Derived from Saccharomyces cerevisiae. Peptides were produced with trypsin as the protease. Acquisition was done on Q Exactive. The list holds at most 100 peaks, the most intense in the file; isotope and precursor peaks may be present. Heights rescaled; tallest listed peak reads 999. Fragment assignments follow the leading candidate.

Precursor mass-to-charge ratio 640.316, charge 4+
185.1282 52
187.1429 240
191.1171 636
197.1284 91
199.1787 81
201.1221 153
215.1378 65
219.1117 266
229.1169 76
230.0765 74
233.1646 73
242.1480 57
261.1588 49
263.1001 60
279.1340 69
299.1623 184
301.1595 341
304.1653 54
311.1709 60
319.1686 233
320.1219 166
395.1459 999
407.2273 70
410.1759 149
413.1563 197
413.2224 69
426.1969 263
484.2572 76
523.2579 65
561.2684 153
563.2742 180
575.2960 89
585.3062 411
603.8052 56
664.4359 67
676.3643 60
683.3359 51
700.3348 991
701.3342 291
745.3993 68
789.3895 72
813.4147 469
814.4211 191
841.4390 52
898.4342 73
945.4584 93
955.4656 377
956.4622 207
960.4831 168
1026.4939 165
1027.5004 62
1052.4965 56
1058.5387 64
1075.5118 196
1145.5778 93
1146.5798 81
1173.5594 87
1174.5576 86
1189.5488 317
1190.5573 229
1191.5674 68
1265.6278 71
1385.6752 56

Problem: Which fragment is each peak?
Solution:
y6: 700.3348
a2: 191.1171
y7: 813.4147
y5: 585.3062
y10: 1189.5488
y6 iso1: 701.3342
b2: 219.1117
int(PVND): 426.1969
y10 iso1: 1190.5573
y9: 1075.5118
y7 iso1: 814.4211
y8: 960.4831
int(DGF): 320.1219
int(ID-28): 201.1221
int(HSGQ): 410.1759
y17-18^2+: 945.4584
int(PV): 197.1284
b11: 1173.5594
b11 iso1: 1174.5576
y4: 484.2572
int(ID): 229.1169
int(ND): 230.0765
int(FL-28): 233.1646
y3: 413.2224
y10 iso2: 1191.5674
b10^2+: 523.2579
int(DF): 263.1001
int(PVN): 311.1709
y12: 1385.6752
int(FL): 261.1588

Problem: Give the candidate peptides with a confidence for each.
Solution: FADGFLIHSGQPVNDFIDTATRH
Chance of being right: 99%